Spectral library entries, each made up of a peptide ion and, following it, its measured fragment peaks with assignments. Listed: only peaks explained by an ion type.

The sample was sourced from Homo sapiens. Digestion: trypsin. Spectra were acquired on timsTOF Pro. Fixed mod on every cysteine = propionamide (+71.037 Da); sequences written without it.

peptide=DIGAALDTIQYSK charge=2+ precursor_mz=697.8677
(286.142;37) = b3
(357.180;49) = b4
(410.202;12) = b5-H2O
(428.219;40) = b5
(525.271;33) = y4
(638.311;9) = b7-H2O
(688.849;11) = p-H2O++
(739.365;9) = b8-H2O
(739.396;18) = y6
(854.426;100) = y7
(967.508;50) = y8
(1038.540;60) = y9
(1166.593;47) = y11
(1167.600;48) = y11 isotope
Confidence: 0.99

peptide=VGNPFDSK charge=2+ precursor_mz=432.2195
(234.146;6) = y2
(297.154;9) = y5++
(349.174;16) = y3
(350.137;4) = internal FDS
(360.155;34) = internal PFD
(447.188;12) = internal PFDS
(474.201;3) = internal NPFD
(496.241;27) = y4
(575.279;18) = y5-H2O
(593.294;100) = y5
(707.333;15) = y6
(746.349;8) = y7-H2O
(747.328;7) = y7-NH3
(764.358;55) = y7
Confidence: 0.99

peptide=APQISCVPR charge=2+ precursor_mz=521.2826
(262.084;4) = internal SC
(272.172;22) = y2
(371.242;4) = y3
(410.240;6) = b4
(428.233;14) = y7-H2O++
(485.762;37) = y8++
(512.765;3) = p-NH3++
(545.289;26) = y4
(632.319;100) = y5
(727.395;7) = y6-H2O
(745.404;100) = y6
(855.449;7) = y7-H2O
(856.435;21) = y7-NH3
(873.462;66) = y7
(970.515;6) = y8
Confidence: 0.99